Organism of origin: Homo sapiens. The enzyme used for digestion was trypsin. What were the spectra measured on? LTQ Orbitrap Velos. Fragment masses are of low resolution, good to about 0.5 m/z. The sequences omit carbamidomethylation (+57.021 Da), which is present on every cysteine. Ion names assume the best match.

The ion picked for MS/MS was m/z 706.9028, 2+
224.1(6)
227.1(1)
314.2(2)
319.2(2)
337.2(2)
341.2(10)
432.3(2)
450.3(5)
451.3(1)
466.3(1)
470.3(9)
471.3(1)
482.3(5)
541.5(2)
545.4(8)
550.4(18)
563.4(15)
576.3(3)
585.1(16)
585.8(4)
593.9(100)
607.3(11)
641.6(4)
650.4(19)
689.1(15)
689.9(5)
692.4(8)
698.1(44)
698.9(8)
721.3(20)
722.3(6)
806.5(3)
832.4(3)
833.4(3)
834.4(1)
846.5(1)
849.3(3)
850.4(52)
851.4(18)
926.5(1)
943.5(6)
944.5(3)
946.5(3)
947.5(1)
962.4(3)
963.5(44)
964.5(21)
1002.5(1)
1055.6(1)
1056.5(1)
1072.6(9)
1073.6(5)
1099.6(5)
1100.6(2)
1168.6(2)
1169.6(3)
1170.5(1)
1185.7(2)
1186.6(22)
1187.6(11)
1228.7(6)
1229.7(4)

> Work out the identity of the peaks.
b2 (227.1), b3 (314.2), y3 (341.2), b4-H2O (432.3), b4 (450.3), b4 13C (451.3), y4 (470.3), y4 13C (471.3), y8^2 (482.3), b5-H2O (545.4), y9^2 (550.4), b5 (563.4), y10-H2O^2 (585.1), y10^2 (593.9), y5 (607.3), y11^2 (650.4), b6 (692.4), precursor-H2O^2 (698.1), precursor-NH3^2 (698.9), y6 (721.3), y6 13C (722.3), b7 (806.5), y7-H2O (832.4), y7 (850.4), y7 13C (851.4), b8-NH3 (926.5), b8 (943.5), b8 13C (944.5), y8-NH3 (946.5), y8-NH3 13C (947.5), y8 (963.5), y8 13C (964.5), b9-NH3 (1055.6), b9-NH3 13C (1056.5), b9 (1072.6), b9 13C (1073.6), y9 (1099.6), y9 13C (1100.6), y10-H2O (1168.6), y10-NH3 (1169.6), y10-NH3 13C (1170.5), y10 (1186.6), y10 13C (1187.6), b11 (1228.7), b11 13C (1229.7)

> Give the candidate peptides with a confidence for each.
{"IISK[Label:13C(6)15N(2)]IENHEGVR[Label:13C(6)15N(4)]": "99%"}

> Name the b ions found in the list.
b2, b3, b4, b5, b6, b7, b8, b9 and b11.

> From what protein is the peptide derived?
Pyruvate kinase PKM (PKM, P14618), residues 267 to 278.

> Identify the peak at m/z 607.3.
You are looking at y5 at m/z 607.3, which corresponds to the last 5 residues (HEGVR), charge 1+.

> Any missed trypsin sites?
Missed sites: 0.